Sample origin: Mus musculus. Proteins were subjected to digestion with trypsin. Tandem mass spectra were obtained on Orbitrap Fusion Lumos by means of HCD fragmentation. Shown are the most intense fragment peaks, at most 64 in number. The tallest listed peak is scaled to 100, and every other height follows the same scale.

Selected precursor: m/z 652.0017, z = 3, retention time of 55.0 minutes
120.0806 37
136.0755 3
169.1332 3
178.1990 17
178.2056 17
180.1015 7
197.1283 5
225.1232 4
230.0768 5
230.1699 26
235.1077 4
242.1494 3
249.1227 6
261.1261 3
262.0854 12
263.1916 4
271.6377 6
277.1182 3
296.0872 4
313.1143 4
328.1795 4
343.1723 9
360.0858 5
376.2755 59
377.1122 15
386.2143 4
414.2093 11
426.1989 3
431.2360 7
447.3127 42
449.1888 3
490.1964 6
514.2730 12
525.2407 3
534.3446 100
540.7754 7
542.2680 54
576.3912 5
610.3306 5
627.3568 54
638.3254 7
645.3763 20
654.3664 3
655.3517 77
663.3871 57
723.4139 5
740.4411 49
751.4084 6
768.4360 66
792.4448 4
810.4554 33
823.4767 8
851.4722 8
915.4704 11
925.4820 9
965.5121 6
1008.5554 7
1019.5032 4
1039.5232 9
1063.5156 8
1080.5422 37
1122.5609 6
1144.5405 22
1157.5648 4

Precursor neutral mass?
1952.983 Da, from (m/z − 1.00728) × 3.

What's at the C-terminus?
Lysine, symbol K.

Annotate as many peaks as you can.
376.2755 y1 +K[+229.1629] | 447.3127 y2 +A | 534.3446 y3 +S | 663.3871 y4 +E | 810.4554 y5 +F | 925.4820 y6 +D | 1039.5232 y7 +N | 343.1723 b3 +RGE | 414.2093 b4 +A | 542.2680 b5 +Q | 271.6377 b5 2+ | 655.3517 b6 +L | 328.1795 b6 2+ | 768.4360 b7 +L | 915.4704 b8 +M[+15.9949] | 1144.5405 b10 +ND | 645.3763 y4-H2O | 792.4448 y5-H2O | 1122.5609 y8-CH4SO | 525.2407 b5-NH3 | 638.3254 b6-NH3 | 751.4084 b7-NH3 | 851.4722 b8-CH4SO | 965.5121 b9-CH4SO | 1080.5422 b10-CH4SO | 386.2143 a4 | 514.2730 a5 | 627.3568 a6 | 740.4411 a7 | 230.0768 ND internal | 242.1494 QL internal | 249.1227 FE-CO internal | 261.1261 LM[+15.9949] internal | 262.0854 M[+15.9949]N internal | 277.1182 FE internal | 377.1122 M[+15.9949]ND internal | 490.1964 LM[+15.9949]ND internal | 120.0806 Imm-F | 230.1699 cleaved tag

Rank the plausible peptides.
RGEAQLLM[+15.9949]NDFESAK[+229.1629]
Conf.: almost certain
Competing matches: none close

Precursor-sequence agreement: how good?
We calculate m/z 652.0016, so the error is +0.2 ppm.

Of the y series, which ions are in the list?
y1, y2, y3, y4, y5, y6 and y7.

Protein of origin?
Peptidyl-prolyl cis-trans isomerase FKBP5 (Fkbp5, Q64378), residues 357 to 371.